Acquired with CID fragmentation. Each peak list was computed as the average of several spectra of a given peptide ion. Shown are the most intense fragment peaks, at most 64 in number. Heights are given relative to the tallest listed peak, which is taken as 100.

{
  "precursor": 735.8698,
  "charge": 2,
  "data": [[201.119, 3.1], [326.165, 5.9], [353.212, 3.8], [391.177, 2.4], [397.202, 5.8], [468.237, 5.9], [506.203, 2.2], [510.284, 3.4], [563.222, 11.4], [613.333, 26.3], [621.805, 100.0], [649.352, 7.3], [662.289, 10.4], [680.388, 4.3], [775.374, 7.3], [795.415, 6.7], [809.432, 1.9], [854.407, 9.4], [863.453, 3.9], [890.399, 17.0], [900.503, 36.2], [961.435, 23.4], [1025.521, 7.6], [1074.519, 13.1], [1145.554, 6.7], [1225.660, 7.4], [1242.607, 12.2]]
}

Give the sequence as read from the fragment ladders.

The precursor ion (m/z 735.8698, charge 2+) has a neutral mass of 1469.725 Da.

y ladder, starting at 19.018 for water plus a proton, read from the C-terminus:
y 391.177: +372.159 = a mass that would fit W + W
y 506.203: +115.026 = D
y 563.222: +57.019 = G
y 662.289: +99.067 = V
y 775.374: +113.085 = L/I
y 890.399: +115.025 = D
y 961.435: +71.036 = A
y 1074.519: +113.084 = L/I
y 1145.554: +71.035 = A
y 1242.607: +97.053 = P
Remaining mass between the last y ion and MH+: 228.13 = a gap, perhaps D + L/I, or E + V

Start at 1.007 (a proton) and follow the b series from the N-terminus:
b 326.165: +325.158 = a stretch of undetermined residues
b 397.202: +71.037 = A
b 510.284: +113.082 = L/I
b 809.432: +299.148 = a gap, perhaps L/I + W

From these steps alone: {228.13}PALADLVGD{372.159}. L = Leu or Ile.

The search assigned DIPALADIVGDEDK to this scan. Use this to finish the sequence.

DI accounts for the 228.13 gap (calc. 228.111).
EDK accounts for the 372.159 gap (calc. 372.164).
Its calculated mass is 1469.725 Da, and the precursor gives 1469.725.

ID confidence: 0.99
Fragment assignments: a2 201.12 | b3 326.17 | int(PALA) 353.21 | y3 391.18 | b4 397.20 | int(PALAD) 468.24 | y4 506.20 | b5 510.28 | y5 563.22 | y12^2 621.81 | y6 662.29 | y7 775.37 | b8 809.43 | y8 890.40 | y9 961.44 | y10 1074.52 | y11 1145.55 | y12 1242.61